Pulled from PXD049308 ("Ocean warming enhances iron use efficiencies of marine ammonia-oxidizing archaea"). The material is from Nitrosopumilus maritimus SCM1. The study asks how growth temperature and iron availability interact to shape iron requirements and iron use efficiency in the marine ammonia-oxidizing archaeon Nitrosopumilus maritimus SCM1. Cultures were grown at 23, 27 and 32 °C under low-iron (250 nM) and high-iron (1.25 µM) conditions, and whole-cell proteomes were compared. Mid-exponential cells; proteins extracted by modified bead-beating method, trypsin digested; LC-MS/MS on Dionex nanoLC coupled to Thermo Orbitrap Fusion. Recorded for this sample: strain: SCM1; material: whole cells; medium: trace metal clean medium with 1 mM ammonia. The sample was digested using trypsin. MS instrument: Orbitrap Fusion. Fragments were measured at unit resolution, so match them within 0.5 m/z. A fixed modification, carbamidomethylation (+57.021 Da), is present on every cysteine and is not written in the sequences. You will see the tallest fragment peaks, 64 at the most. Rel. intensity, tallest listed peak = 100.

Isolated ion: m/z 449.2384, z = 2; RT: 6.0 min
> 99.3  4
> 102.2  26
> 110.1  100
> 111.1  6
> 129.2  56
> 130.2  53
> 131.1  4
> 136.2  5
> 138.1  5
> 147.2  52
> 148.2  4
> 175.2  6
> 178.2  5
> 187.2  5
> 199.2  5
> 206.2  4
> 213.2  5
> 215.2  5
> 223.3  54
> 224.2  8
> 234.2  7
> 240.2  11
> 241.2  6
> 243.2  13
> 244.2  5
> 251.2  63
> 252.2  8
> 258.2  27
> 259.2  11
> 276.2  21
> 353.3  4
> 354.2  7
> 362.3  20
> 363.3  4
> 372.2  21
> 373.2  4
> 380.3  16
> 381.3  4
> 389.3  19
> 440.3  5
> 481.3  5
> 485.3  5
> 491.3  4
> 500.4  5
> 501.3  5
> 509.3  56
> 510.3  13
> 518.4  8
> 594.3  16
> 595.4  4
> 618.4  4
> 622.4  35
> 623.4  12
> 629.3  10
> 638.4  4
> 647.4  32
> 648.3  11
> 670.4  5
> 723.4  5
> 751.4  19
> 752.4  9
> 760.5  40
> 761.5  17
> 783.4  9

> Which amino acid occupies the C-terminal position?
The residue is lysine (K).

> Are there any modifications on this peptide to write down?
No, none to report.

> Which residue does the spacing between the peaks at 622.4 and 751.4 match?
Taking the difference yields 129.0, in agreement with glutamate (E), residue mass 129.0.

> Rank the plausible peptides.
HLEELEK
Chance of being right: 99%

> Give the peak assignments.
ion	m/z
b2	251.2
b4	509.3
y1-H2O	129.2
a2	223.3
y1	147.2
y6	760.5
b5	622.4
y5	647.4
y2-H2O	258.2
y2	276.2
b3-H2O	362.3
y3	389.3
b6	751.4
y6 isotope	761.5
b3	380.3
b4 isotope	510.3
b5 isotope	623.4
y5 isotope	648.3
y5-H2O	629.3
b6 isotope	752.4
y4	518.4
y4-H2O	500.4
prec-H2O 2+	440.3
a4	481.3
a6	723.4
b4-H2O	491.3
b3 isotope	381.3

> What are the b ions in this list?
b2, b3, b4, b5 and b6.

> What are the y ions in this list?
y1, y2, y3, y4, y5 and y6.

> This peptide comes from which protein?
SHOCT domain-containing protein (Nmar_0902, A9A287), residues 148 to 154.